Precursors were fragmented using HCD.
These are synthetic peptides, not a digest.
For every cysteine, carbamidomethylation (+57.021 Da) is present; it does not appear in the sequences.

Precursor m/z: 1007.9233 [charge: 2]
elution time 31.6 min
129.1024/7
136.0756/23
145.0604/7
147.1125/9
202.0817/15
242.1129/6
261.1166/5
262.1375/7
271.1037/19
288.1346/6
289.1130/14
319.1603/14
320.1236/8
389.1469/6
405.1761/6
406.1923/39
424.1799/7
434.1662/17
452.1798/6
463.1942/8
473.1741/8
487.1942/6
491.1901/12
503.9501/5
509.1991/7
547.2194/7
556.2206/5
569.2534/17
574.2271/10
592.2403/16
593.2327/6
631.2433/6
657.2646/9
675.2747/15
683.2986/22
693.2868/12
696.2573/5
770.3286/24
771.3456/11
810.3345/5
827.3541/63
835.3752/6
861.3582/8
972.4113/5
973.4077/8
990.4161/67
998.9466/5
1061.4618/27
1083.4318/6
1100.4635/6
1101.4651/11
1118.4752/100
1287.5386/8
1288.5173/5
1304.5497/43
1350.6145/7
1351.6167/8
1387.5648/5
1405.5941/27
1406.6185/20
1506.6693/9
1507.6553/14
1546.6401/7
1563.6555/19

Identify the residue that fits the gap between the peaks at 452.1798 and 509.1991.
Measured gap 57.0193 versus residue mass 57.0215: a match to glycine (G).

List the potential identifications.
{"SGGSYGTTWGAYGSNYSGDK": "very high"}

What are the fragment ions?
y1 147.11, y2 262.14, y3 319.16, y4 406.19, y5 569.25, y6 683.30, y7 770.33, y8 827.35, y9 990.42, y10 1061.46, y11 1118.48, y12 1304.55, y13 1405.59, y15 1563.66, b2 145.06, b3 202.08, b4 289.11, b5 452.18, b6 509.20, y1-H2O 129.10, y8-NH3 810.33, y9-H2O 972.41, y11-H2O 1100.46, y12-NH3 1287.54, y15-NH3 1546.64, b4-H2O 271.10, b5-H2O 434.17, b6-H2O 491.19, b7-H2O 592.24, b8-H2O 693.29, a4 261.12, a5 424.18, internal-TW 288.13, immonium Y 136.08

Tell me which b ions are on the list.
b2, b3, b4, b5 and b6.

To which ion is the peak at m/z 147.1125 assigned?
The peak at m/z 147.1125 comes from y1, that is, the last residue (K), charge 1+.